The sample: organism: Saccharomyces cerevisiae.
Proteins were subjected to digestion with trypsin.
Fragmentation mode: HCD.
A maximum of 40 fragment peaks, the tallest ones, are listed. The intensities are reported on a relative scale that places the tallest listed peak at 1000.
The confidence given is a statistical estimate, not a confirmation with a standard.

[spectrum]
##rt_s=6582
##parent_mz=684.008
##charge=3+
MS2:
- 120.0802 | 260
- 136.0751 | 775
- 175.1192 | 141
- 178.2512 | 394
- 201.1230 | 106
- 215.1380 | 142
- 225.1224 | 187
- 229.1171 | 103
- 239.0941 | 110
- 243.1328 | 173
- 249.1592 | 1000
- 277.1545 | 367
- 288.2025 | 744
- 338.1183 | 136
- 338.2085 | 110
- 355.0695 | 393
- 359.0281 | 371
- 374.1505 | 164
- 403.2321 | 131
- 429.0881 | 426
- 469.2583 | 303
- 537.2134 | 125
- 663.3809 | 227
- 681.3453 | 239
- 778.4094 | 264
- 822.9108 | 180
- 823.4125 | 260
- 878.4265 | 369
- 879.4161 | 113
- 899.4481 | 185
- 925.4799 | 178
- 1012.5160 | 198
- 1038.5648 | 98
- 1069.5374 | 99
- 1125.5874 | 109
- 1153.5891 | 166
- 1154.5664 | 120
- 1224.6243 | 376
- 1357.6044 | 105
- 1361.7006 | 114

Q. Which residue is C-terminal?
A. Arginine (R).

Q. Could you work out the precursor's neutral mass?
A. Mass (neutral) 2049.002 Da, computed as (m/z − 1.00728) × 3.

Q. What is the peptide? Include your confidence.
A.
1) YLEPWHADIFDFIDIR (confidence 99%)

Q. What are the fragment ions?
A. {"175.12": "y1", "288.20": "y2", "403.23": "y3", "663.38": "y5", "778.41": "y6", "925.48": "y7", "1038.56": "y8", "1153.59": "y9", "1224.62": "y10", "681.35": "y11^2+", "822.91": "y13^2+", "277.15": "b2", "878.43": "y14-H2O^2+", "879.42": "b7-H2O", "249.16": "a2", "201.12": "DI-CO internal", "215.14": "LE-CO internal", "225.12": "LE-H2O internal", "229.12": "DI internal", "243.13": "LE internal", "120.08": "Imm-F", "136.08": "Imm-Y", "823.41": "y13^2+ isotope"}

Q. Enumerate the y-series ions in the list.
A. y1, y2, y3, y5, y6, y7, y8, y9, y10, y11 and y13.

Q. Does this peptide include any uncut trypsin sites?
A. Missed cleavages: none.

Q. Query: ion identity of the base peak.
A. What appears at m/z 249.1592 is a2, namely the first 2 residues (YL), charge 1+, minus CO.

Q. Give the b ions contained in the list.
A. b2.